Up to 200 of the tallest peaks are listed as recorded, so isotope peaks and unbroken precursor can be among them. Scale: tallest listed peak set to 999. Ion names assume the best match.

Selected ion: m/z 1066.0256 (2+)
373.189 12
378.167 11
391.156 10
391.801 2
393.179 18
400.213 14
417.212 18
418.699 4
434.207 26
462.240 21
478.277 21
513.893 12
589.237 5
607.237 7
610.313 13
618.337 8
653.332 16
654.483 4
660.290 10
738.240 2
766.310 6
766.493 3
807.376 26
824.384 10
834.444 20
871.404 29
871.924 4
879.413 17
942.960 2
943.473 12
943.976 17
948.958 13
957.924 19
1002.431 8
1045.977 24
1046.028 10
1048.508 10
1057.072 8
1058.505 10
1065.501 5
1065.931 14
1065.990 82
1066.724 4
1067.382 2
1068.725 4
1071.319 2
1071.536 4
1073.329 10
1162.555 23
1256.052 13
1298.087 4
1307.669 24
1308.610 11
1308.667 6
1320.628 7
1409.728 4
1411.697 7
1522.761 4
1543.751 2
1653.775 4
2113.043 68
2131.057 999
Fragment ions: prec at 2131.057; b8-NH3 at 807.376; y12 at 1307.669; b5 at 462.240; y7 at 834.444; b18-NH3^2 at 948.958; b4-H2O at 373.189; b8 at 824.384; y12+i at 1308.667; y14 at 1522.761; b16 at 1653.775; y18^2 at 942.960
Suggested sequence: VFSGAFNTPSSTTAREPYAK - 0.60; alternatively something else - 0.40
Precursor neutral mass: 2130.037 Da

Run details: This sample is of Chlamydomonas reinhardtii origin. The sample: material: purified mitochondria; extract: immunoprecipitation eluate. Proteolytic enzyme: trypsin. Data were collected on Q Exactive.